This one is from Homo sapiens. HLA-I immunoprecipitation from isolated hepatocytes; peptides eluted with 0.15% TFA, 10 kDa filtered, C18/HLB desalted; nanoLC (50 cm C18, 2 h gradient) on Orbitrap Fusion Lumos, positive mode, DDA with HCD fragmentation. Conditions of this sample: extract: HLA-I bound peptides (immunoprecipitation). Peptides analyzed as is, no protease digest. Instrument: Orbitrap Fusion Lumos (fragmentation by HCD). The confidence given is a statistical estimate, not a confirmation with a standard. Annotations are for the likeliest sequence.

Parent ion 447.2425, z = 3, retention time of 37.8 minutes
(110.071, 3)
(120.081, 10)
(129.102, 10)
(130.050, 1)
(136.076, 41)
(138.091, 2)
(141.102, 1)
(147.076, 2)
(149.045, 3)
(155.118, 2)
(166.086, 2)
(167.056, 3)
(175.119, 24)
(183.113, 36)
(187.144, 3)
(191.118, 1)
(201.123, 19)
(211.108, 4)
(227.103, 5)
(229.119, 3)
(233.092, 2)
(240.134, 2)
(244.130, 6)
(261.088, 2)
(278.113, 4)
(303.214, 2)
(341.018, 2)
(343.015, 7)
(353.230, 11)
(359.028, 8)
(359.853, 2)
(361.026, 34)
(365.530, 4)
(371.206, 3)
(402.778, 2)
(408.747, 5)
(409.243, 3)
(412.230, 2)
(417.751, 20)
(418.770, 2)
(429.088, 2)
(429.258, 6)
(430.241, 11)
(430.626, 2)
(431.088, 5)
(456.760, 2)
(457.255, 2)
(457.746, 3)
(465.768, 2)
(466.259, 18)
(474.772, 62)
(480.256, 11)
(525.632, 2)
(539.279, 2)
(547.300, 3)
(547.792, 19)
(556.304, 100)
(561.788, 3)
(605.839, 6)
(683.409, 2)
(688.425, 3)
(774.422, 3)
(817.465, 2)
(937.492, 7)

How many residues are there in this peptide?
It contains 10 residues.

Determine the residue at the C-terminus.
R = arginine.

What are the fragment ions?
175.119 y1+ +R; 303.214 y2+ +K; 353.230 y5++ +FVR; 417.751 y6++ +E; 474.772 y7++ +N; 556.304 y8++ +Y; 371.206 y8+++; 605.839 y9++ +V; 229.119 b2+ +EV; 688.425 y5-NH3+; 817.465 y6-NH3+; 408.747 y6-H2O++; 465.768 y7-H2O++; 466.259 y7-NH3++; 547.300 y8-H2O++; 547.792 y8-NH3++; 211.108 b2-H2O+; 201.123 a2+; 278.113 int(YN); 120.081 imm(F); 136.076 imm(Y)

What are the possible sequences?
EVYNEFVRKR - confident